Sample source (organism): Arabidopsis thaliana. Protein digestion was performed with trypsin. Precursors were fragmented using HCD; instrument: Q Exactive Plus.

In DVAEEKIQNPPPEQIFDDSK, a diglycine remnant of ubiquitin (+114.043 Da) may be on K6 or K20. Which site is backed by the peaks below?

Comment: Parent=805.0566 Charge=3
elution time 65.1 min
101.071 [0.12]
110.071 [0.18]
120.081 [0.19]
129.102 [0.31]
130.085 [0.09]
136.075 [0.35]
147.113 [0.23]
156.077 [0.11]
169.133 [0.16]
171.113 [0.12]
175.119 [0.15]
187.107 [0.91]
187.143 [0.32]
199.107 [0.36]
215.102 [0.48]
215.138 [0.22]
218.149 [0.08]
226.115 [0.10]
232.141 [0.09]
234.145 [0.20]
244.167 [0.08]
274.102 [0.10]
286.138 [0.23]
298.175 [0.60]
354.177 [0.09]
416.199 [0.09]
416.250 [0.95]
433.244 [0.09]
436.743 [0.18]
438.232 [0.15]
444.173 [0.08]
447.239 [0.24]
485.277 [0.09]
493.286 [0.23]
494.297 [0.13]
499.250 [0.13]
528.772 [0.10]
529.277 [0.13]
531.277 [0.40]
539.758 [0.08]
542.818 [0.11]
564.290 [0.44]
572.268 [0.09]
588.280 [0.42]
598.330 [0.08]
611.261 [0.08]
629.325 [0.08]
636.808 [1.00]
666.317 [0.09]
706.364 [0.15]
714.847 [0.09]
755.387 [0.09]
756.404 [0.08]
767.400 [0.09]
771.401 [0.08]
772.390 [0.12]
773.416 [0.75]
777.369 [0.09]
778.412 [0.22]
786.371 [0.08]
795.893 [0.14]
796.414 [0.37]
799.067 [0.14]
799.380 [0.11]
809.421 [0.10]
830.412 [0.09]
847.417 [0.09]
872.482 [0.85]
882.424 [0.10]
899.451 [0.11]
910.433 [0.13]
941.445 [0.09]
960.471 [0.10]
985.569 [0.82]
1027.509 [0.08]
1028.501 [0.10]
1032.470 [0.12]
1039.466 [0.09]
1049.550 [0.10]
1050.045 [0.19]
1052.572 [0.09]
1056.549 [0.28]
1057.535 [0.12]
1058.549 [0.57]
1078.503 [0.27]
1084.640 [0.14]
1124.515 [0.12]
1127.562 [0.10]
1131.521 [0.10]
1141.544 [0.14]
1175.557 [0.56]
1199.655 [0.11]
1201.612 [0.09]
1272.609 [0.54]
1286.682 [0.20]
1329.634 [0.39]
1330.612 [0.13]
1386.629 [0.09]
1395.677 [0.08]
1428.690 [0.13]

The evidence from y11++ at 636.808, y10+ at 1175.557 and y11+ at 1272.609 fits K6 and not K20. So it is K6: DVAEEK[GG]IQNPPPEQIFDDSK.

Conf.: 0.99
Ions assigned: 101.07 imm(Q), 120.08 imm(F), 129.10 y1-H2O+, 130.09 y1-NH3+, 147.11 y1+, 187.11 a2+, 215.10 b2+, 234.15 y2+, 286.14 b3+, 539.76 y9++, 572.27 int. AEEK[GG], 588.28 y10++, 598.33 int. K[GG]IQN, 611.26 y5+, 636.81 y11++, 786.37 b6+, 799.38 precursor-NH3+++, 882.42 b7-NH3+, 899.45 b7+, 1027.51 b8+, 1078.50 y9+, 1124.52 b9-NH3+, 1141.54 b9+, 1175.56 y10+, 1272.61 y11+